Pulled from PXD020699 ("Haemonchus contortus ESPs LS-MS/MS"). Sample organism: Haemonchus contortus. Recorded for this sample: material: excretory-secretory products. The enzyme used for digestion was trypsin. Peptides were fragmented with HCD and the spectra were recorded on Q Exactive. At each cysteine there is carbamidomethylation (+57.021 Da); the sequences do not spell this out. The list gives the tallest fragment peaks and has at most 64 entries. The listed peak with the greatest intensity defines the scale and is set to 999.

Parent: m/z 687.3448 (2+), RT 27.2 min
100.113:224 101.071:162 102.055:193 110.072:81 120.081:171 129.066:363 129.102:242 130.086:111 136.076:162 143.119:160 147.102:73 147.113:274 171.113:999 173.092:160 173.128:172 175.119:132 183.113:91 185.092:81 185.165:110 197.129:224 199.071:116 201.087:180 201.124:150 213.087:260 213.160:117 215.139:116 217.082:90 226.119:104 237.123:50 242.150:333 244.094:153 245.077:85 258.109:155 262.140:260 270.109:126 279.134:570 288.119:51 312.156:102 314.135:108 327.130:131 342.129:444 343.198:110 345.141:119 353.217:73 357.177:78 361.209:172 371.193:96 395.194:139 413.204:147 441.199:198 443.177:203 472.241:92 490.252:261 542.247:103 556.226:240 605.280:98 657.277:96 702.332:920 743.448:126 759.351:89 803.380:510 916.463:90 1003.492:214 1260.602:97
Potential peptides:
#1 IGAESITPDEVDK (prob. 99%)
Error: +2.1 ppm
Share of listed intensity explained: 57%
Residues the ladder does not order: none
Ions assigned: immonium E at 102.06, y1-H2O at 129.10, y1-NH3 at 130.09, a2 at 143.12, y1 at 147.11, b2 at 171.11, b3 at 242.15, int. GAE at 258.11, y2 at 262.14, int. AES-H2O at 270.11, int. AES at 288.12, int. TPD at 314.14, int. PDE at 342.13, y3-H2O at 343.20, int. GAES at 345.14, y3 at 361.21, b4 at 371.19, int. PDEV at 441.20, int. TPDE at 443.18, y4-H2O at 472.24, y4 at 490.25, int. PDEVD at 556.23, y5 at 605.28, y6 at 702.33, y7 at 803.38, y8 at 916.46, y9 at 1003.49, y12 at 1260.60